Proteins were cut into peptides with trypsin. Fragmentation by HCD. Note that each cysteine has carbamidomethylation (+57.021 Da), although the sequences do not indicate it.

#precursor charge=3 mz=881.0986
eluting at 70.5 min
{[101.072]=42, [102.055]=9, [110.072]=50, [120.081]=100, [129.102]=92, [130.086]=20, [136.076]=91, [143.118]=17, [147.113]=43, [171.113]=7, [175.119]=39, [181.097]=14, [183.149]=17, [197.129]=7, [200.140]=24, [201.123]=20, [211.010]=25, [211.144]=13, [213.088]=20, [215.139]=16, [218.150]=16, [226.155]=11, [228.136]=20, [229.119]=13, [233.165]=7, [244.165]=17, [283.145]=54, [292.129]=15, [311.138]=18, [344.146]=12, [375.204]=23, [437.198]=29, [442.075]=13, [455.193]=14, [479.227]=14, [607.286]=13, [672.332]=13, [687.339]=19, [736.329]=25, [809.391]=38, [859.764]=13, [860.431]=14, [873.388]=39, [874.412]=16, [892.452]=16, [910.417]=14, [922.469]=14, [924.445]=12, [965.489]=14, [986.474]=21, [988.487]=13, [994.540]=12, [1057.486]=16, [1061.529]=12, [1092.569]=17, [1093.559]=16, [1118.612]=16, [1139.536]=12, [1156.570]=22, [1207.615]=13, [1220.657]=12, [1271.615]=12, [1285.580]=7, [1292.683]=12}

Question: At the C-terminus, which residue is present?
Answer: Lysine, symbol K.

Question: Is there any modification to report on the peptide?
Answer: Yes, oxidation on M20.

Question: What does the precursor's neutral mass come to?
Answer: In daltons, 2640.274, from (m/z − 1.00728) × 3.

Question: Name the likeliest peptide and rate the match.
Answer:
1) FYQNNKDFIDSLGLLHEQNM[Oxidation]AK	confident

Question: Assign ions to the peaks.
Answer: {"120.081": "Imm-F", "129.102": "y1-H2O+", "136.076": "Imm-Y", "283.145": "a2+", "110.072": "Imm-H", "147.113": "y1+", "101.072": "Imm-Q", "873.388": "y7+", "809.391": "y7-CH4SO+", "437.198": "y7++", "736.329": "y6+", "200.140": "y2-H2O+", "1156.570": "y10+", "986.474": "y8+", "130.086": "y1-NH3+", "201.123": "y2-NH3+", "311.138": "b2+", "143.118": "int LG-CO", "218.150": "y2+", "1057.486": "b8+", "292.129": "int YQ", "922.469": "y8-CH4SO+", "479.227": "y4+", "607.286": "y5+", "229.119": "int ID", "672.332": "y6-CH4SO+", "859.764": "p-CH4SO+++", "102.055": "Imm-E", "171.113": "int LG", "1285.580": "b10+"}

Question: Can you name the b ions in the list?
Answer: b2, b8 and b10.